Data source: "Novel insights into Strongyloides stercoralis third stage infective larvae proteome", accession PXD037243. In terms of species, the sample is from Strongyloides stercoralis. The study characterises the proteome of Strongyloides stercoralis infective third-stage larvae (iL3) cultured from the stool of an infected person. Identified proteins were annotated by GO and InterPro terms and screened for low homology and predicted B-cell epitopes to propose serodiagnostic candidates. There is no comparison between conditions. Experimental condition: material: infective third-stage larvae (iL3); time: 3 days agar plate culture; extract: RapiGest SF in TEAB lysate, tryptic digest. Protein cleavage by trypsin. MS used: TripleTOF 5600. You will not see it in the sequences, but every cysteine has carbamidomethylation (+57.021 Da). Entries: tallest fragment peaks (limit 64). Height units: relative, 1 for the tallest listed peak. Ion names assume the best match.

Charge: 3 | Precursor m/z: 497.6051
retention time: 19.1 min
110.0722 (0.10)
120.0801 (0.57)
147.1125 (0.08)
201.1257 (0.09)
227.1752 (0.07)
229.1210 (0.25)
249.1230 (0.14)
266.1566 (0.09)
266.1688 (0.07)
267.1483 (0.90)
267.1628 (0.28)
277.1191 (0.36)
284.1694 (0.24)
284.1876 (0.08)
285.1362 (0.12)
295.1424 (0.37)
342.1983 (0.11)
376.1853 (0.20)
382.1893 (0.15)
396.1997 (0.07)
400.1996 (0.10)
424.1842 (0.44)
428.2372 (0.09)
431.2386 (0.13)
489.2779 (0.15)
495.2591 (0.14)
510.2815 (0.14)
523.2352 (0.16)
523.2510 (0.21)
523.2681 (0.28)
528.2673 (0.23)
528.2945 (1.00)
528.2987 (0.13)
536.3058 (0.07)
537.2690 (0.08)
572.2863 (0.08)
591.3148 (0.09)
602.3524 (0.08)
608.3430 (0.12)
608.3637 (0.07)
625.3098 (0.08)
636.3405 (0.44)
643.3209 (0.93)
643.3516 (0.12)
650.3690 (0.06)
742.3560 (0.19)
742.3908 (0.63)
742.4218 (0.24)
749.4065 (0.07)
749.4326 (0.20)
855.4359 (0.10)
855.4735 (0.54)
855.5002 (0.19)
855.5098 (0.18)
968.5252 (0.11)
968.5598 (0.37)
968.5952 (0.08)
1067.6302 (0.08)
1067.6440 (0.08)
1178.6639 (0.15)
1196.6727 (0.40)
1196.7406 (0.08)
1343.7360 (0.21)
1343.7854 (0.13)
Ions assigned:
mz,ion
147.1125,y1
284.1694,y2
431.2386,y3
528.2945,y4
643.3209,y5
742.3908,y6
855.4735,y7
428.2372,y7²⁺
968.5598,y8
1067.6302,y9
1196.6727,y10
1343.7360,y11
295.1424,b2
424.1842,b3
523.2510,b4
636.3405,b5
749.4326,b6
510.2815,y4-H2O
625.3098,y5-H2O
1178.6639,y10-H2O
267.1483,a2
495.2591,a4
608.3430,a5
227.1752,int(IL)
249.1230,int(FE-CO)
277.1191,int(FE)
285.1362,int(FH)
376.1853,int(FEV)
382.1893,int(PFH)
110.0722,imm(H)
120.0801,imm(F)
Assignment: FFEVILVDPFHK
Match confidence: 99%
Modifications: none
Molecular formula: C75H107N15O17
Calculated monoisotopic mass: 1489.7969 Da
Error: -2.3 ppm
Cleavages seen: 11 of 11
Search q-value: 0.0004
Precursor neutral mass: 1489.793 Da
Stretches of unproven order: none